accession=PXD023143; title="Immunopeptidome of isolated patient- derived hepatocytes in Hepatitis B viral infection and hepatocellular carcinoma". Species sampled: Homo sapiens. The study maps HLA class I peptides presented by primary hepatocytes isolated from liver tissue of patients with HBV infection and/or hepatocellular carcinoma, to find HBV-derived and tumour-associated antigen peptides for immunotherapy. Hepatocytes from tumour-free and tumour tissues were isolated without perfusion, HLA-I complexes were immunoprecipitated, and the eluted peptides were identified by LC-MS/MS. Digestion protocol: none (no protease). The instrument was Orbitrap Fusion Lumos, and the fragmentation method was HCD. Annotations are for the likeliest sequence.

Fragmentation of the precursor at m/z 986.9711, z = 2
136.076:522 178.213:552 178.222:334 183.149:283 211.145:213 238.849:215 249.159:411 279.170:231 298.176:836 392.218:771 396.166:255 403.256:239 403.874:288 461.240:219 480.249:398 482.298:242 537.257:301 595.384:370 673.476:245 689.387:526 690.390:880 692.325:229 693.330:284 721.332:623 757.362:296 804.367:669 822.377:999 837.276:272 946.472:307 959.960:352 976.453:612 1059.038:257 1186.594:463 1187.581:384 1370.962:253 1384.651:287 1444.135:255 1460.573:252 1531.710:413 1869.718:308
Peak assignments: [(136.076, "Y immonium"), (279.170, "y2"), (298.176, "internal-VTP"), (396.166, "b3"), (480.249, "internal-PGPID"), (537.257, "b10++"), (693.330, "b13-NH3++"), (721.332, "b6"), (804.367, "b7-H2O"), (822.377, "b7"), (976.453, "b9"), (1186.594, "b11"), (1384.651, "b13-H2O"), (1531.710, "b14")]
Putative peptide: [-17.0265]-QFHPEVTPGPIDTEYLF
Estimated probability: 99%
Molecular formula: C94H129N19O28
Explained intensity: 43%
Cleavages seen: 8 of 16
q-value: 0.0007
Protein match: Carbamoyl-phosphate synthase [ammonia], mitochondrial (CPS1, P31327)
Protein positions: 375-391
Organism: Homo sapiens
Precursor neutral mass: 1971.928 Da